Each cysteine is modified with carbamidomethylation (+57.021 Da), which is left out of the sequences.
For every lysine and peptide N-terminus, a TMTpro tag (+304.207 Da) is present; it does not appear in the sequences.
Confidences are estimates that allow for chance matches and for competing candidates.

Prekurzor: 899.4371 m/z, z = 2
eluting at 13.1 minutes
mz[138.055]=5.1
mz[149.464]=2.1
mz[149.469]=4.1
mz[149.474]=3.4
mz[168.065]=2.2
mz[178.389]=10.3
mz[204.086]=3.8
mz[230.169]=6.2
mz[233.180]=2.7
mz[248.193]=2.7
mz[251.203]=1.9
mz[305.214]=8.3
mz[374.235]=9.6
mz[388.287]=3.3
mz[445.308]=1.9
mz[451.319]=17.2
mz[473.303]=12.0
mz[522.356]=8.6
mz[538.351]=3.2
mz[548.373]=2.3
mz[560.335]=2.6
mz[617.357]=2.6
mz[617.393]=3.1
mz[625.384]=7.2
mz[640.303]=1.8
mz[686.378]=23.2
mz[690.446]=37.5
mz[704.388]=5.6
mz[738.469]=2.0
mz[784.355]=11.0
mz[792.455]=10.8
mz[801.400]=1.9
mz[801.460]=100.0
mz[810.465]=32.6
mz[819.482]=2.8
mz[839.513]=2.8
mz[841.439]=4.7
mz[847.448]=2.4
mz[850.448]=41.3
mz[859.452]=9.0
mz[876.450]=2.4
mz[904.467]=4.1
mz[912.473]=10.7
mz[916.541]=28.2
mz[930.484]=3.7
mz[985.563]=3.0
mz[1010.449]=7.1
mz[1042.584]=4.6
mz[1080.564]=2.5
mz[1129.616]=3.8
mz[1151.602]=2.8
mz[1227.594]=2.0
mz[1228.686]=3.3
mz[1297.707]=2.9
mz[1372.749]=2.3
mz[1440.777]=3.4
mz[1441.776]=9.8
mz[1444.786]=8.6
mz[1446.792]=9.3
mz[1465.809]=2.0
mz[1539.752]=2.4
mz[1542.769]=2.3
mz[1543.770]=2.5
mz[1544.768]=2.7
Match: S[Phospho]VSGS[Phospho]PEPAAK
How sure: 99%
PTMs: phosphorylation on S1 and phosphorylation on S5
Elemental formula: C59[13C]14H124N14[15N]4O29P2
Share of listed intensity explained: 36%
Backbone bonds with an ion: 6 of 10
From protein: Serine/arginine repetitive matrix protein 1 (Srrm1, Q52KI8)
Position in protein: 793-803
Organism: Mus musculus
Precursor neutral mass: 1796.860 Da
Residues whose order the peaks leave open: S1-V2, S3-S5, P8-A9
Matched peaks:
* 305.214 = intact tag
* 451.319 = y1+
* 473.303 = b2-H3PO4+
* 522.356 = y2+
* 560.335 = b3-H3PO4+
* 617.357 = b4-H3PO4+
* 640.303 = b3-H2O+
* 690.446 = y4+
* 784.355 = b5-H3PO4+
* 819.482 = y5+
* 850.448 = prec-H3PO4++
* 916.541 = y6+
* 985.563 = y7-H3PO4+
* 1010.449 = b7-H3PO4+
* 1042.584 = y8-H3PO4+
* 1129.616 = y9-H3PO4+
* 1227.594 = y9+
* 1228.686 = y10-H3PO4+

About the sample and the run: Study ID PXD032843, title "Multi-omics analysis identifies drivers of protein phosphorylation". This one is from Mus musculus. Sample details: strain: Collaborative Cross strains (mixed in multiplex); material: kidney; treatment: fasted 6 hours; extract: Fe-NTA phosphopeptide enrichment; multiplexed samples: male and female mice of 58 Collaborative Cross strains plus pooled reference. Proteolysis: trypsin. Precursors were fragmented using HCD.